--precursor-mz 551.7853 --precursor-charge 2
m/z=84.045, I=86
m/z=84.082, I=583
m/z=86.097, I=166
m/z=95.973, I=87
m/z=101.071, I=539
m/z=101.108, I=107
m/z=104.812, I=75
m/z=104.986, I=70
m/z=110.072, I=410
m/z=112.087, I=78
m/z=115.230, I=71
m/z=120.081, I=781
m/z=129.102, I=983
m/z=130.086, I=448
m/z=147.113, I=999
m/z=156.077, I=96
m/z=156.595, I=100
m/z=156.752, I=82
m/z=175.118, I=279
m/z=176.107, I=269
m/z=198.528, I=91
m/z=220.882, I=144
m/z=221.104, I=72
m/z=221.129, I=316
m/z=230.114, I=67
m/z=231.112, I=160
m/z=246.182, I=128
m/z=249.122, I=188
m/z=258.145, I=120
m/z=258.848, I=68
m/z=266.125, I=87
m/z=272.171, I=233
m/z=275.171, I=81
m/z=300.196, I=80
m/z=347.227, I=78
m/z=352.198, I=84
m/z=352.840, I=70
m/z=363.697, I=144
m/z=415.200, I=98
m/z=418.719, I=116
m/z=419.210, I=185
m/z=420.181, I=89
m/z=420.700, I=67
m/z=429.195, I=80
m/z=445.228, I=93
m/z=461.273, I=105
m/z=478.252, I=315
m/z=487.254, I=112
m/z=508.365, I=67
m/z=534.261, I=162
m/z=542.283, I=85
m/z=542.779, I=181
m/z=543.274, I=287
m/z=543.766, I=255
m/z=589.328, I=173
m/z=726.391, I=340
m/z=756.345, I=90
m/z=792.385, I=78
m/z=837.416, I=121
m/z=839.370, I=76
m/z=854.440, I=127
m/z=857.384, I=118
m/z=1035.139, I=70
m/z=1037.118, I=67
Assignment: FTQHQNTVK
Confidence: secure
Chemical formula: C48H75N15O15; Calculated monoisotopic mass: 1101.5567 Da; Matched intensity: 70%; Protein: Golgin subfamily A member 4 (GOLGA4, Q13439); Protein positions: 1453-1461; Order taken from the database: none
Interpreted peaks: Q-NH3 immonium at 84.045, K-NH3 immonium at 84.082, Q immonium at 101.071, K immonium at 101.108, H immonium at 110.072, F immonium at 120.081, y1-H2O at 129.102, y1-NH3 at 130.086, y1 at 147.113, a2 at 221.129, internal TQ at 230.114, b2-H2O at 231.112, y2 at 246.182, b2 at 249.122, internal QH at 266.125, y3 at 347.227, y6++ at 363.697, y7-H2O++ at 418.719, y7-NH3++ at 419.210, b7++ at 429.195, y4 at 461.273, y8++ at 478.252, precursor-H2O++ at 542.779, precursor-NH3++ at 543.274, y5 at 589.328, y6 at 726.391, b6 at 756.345, y7-NH3 at 837.416, b7-H2O at 839.370, y7 at 854.440, b7 at 857.384

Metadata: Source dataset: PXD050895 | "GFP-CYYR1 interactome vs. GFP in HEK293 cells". Taxonomy: Homo sapiens. Conditions of this sample: strain: HEK293; material: cell lysate; extract: GFP-Trap affinity pull-down. Peptides were generated by digestion with trypsin. MS/MS on Q Exactive HF-X, fragmentation by HCD.